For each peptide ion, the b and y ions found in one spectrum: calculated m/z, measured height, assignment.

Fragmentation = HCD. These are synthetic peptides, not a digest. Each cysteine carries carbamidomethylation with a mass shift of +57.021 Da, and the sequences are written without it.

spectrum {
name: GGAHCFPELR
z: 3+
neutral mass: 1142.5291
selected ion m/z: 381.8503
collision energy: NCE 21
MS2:
115.050 = 29 [b2]
175.119 = 41 [y1]
242.092 = 4 [b5^2+]
257.653 = 480 [y4^2+]
288.203 = 296 [y2]
315.626 = 73 [b6^2+]
323.146 = 18 [b4]
331.187 = 7 [y5^2+]
364.153 = 69 [b7^2+]
417.246 = 327 [y3]
428.674 = 8 [b8^2+]
479.732 = 40 [y7^2+]
483.177 = 65 [b5]
514.298 = 1000 [y4]
543.761 = 65 [y9^2+]
630.245 = 346 [b6]
661.367 = 16 [y5]
821.397 = 27 [y6]
856.341 = 6 [b8]
}

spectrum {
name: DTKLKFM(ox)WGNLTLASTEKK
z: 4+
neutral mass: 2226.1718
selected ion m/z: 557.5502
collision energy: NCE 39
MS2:
147.113 = 646 [y1]
173.092 = 24 [b3^2+]
217.082 = 211 [b2]
275.208 = 625 [y2]
296.669 = 82 [y5^2+]
332.187 = 121 [y6^2+]
345.177 = 93 [b3]
388.729 = 43 [y7^2+]
404.250 = 170 [y3]
458.261 = 226 [b4]
484.583 = 33 [b12^3+]
505.298 = 255 [y4]
522.278 = 36 [b13^3+]
533.773 = 69 [b8^2+]
562.284 = 174 [b9^2+]
586.356 = 66 [b5]
592.330 = 757 [y5]
619.305 = 626 [b10^2+]
628.341 = 30 [y16^3+]
663.367 = 1000 [y6]
675.847 = 168 [b11^2+]
726.371 = 69 [b12^2+]
733.424 = 69 [b6]
776.451 = 456 [y7]
877.499 = 121 [y8]
880.460 = 52 [b7]
885.466 = 66 [y15^2+]
1123.560 = 37 [b9]
}

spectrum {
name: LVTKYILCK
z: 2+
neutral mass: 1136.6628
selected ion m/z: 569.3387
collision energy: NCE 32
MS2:
147.113 = 166 [y1]
213.160 = 432 [b2]
307.143 = 436 [y2]
314.207 = 70 [b3]
412.739 = 96 [y6^2+]
420.228 = 332 [y3]
442.302 = 35 [b4]
463.262 = 509 [y7^2+]
512.797 = 279 [y8^2+]
533.312 = 222 [y4]
605.366 = 109 [b5]
696.375 = 698 [y5]
718.450 = 137 [b6]
824.470 = 263 [y6]
831.534 = 91 [b7]
925.518 = 1000 [y7]
991.565 = 33 [b8]
1024.586 = 90 [y8]
}

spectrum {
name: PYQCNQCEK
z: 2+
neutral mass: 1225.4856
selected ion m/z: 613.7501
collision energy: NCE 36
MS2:
147.113 = 122 [y1]
261.123 = 592 [b2]
389.182 = 174 [b3]
436.186 = 646 [y3]
678.288 = 206 [y5]
838.318 = 1000 [y6]
966.377 = 461 [y7]
1129.440 = 435 [y8]
}

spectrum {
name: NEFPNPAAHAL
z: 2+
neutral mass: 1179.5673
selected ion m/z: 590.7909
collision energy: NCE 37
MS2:
132.102 = 41 [y1]
203.139 = 32 [y2]
244.093 = 1000 [b2]
290.166 = 19 [y6^2+]
340.198 = 508 [y3]
391.161 = 444 [b3]
395.714 = 107 [y8^2+]
411.235 = 173 [y4]
469.248 = 36 [y9^2+]
482.272 = 52 [y5]
579.325 = 837 [y6]
693.368 = 143 [y7]
790.421 = 494 [y8]
937.489 = 118 [y9]
}

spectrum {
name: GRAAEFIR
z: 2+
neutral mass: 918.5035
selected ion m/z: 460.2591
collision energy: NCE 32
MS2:
175.119 = 1000 [y1]
214.130 = 177 [b2]
285.167 = 35 [b3]
288.203 = 72 [y2]
316.661 = 34 [b6^2+]
356.204 = 43 [b4]
431.748 = 55 [y7^2+]
435.271 = 356 [y3]
485.247 = 658 [b5]
564.314 = 293 [y4]
632.315 = 975 [b6]
635.351 = 493 [y5]
706.388 = 971 [y6]
745.399 = 312 [b7]
}

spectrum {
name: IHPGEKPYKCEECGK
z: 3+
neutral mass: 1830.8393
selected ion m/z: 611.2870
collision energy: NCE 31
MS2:
147.113 = 14 [y1]
204.134 = 23 [y2]
251.150 = 409 [b2]
364.165 = 37 [y3]
455.691 = 5 [y7^2+]
493.208 = 16 [y4]
585.750 = 10 [y9^2+]
622.250 = 12 [y5]
649.797 = 40 [y10^2+]
714.318 = 12 [y11^2+]
742.829 = 44 [y12^2+]
791.355 = 1000 [y13^2+]
910.376 = 14 [y7]
1073.439 = 9 [y8]
1170.492 = 121 [y9]
1298.587 = 7 [y10]
}